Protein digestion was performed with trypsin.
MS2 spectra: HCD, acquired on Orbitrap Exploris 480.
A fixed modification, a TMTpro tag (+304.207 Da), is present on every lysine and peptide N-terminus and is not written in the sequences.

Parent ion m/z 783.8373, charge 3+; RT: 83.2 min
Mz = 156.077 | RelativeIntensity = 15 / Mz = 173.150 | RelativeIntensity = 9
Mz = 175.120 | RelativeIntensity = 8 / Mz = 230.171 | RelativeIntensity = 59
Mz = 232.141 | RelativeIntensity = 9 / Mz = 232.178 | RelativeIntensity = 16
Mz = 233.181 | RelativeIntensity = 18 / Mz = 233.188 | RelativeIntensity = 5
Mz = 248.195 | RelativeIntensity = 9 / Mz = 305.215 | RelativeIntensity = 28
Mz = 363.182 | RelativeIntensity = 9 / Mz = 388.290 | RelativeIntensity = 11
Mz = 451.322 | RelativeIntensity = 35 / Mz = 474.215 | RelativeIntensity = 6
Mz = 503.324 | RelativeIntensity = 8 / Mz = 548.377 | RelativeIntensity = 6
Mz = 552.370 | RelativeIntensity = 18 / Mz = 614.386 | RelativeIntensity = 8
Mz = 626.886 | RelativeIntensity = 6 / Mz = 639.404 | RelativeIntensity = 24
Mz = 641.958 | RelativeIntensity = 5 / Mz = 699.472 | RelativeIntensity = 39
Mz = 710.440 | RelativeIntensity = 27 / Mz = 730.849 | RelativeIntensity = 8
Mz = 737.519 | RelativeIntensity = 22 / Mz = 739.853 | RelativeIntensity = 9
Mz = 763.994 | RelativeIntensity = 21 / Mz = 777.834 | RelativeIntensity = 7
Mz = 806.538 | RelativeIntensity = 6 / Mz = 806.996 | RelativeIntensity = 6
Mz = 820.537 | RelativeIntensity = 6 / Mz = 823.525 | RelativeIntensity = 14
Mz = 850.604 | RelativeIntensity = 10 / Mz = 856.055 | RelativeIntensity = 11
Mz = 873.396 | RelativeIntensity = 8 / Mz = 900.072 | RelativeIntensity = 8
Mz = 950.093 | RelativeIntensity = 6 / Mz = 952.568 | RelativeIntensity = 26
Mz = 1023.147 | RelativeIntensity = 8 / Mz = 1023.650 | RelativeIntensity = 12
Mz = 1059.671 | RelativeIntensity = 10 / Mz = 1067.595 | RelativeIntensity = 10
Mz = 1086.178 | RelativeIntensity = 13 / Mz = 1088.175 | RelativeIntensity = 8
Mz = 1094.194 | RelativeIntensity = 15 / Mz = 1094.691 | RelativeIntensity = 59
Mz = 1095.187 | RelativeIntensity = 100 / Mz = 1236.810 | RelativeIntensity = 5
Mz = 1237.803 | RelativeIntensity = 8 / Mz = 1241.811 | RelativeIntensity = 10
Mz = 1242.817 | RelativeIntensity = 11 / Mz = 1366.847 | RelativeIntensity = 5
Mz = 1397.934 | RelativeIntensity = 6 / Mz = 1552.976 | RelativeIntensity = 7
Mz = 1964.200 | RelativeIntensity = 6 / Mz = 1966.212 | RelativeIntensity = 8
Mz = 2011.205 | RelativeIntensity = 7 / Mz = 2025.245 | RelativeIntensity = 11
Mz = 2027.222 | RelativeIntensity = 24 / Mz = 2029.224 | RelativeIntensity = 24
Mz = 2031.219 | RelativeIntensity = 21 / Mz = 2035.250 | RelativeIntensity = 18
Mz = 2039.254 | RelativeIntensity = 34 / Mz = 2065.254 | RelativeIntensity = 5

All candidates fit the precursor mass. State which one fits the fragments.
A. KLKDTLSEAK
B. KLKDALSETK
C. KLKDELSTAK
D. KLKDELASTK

KLKDELASTK, labeled D. The matched b and y ions number 11 for A, 11 for B, 14 for C and 17 for D.

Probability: 0.99
Interpreted peaks:
mz,ion
305.215,whole tag
451.322,y(1)
552.370,y(2)
639.404,y(3)
641.958,b(3)^2+
699.472,b(4)^2+
710.440,y(4)
737.519,b(1)
763.994,b(5)^2+
777.834,precursor-H2O^3+
806.996,y(9)^2+
820.537,b(6)^2+
823.525,y(5)
850.604,b(2)
856.055,b(7)^2+
950.093,b(9)^2+
952.568,y(6)
1067.595,y(7)
1397.934,b(4)